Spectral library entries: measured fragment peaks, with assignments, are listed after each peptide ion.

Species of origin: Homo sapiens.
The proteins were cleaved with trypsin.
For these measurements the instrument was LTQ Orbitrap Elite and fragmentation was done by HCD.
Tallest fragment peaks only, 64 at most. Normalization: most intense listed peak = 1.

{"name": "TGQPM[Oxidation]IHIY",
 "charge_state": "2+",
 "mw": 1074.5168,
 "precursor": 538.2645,
 "peaks": [[101.071, 1.00, "imm. Q"], [110.071, 0.13, "imm. H"], [120.081, 0.03], [129.102, 0.07], [131.081, 0.23, "a2"], [136.075, 0.11, "imm. Y"], [141.066, 0.05, "b2-H2O"], [149.045, 0.07], [158.092, 0.04], [159.076, 0.51, "b2"], [167.055, 0.03], [169.061, 0.06], [176.103, 0.40], [181.097, 0.05], [182.081, 0.09, "y1"], [186.087, 0.17], [223.155, 0.12], [245.096, 0.16], [251.150, 0.27], [259.140, 0.11, "a3"], [281.049, 0.05], [283.048, 0.07], [287.134, 0.25, "b3"], [295.164, 0.08, "y2"], [299.061, 0.14], [301.059, 0.17], [303.147, 0.05], [356.127, 0.05], [358.179, 0.15, "internal PM[Oxidation]I"], [363.203, 0.05, "y6-CH4SO++"], [364.235, 0.05, "internal IHI"], [395.201, 0.22, "y6++"], [398.185, 0.04, "internal M[Oxidation]IH"], [403.246, 0.05], [416.037, 0.03], [417.034, 0.16], [418.719, 0.06], [426.180, 0.10], [431.239, 0.18], [432.224, 0.35, "y3"], [440.176, 0.04], [442.165, 0.03], [450.227, 0.11], [461.063, 0.04], [461.143, 0.04], [467.243, 0.18], [495.237, 0.52, "internal PM[Oxidation]IH"], [505.105, 0.03], [544.323, 0.18], [545.309, 0.15, "y4"], [580.328, 0.14], [605.286, 0.05], [606.272, 0.07], [608.322, 0.29, "internal PM[Oxidation]IHI"], [628.340, 0.04], [663.293, 0.04], [692.344, 0.11, "y5"], [719.361, 0.04], [725.397, 0.38, "y6-CH4SO"], [726.368, 0.05], [789.395, 0.86, "y6"], [836.433, 0.06], [900.433, 0.05, "y7-NH3"], [974.477, 0.04, "y8"]]}
Reliability: 99%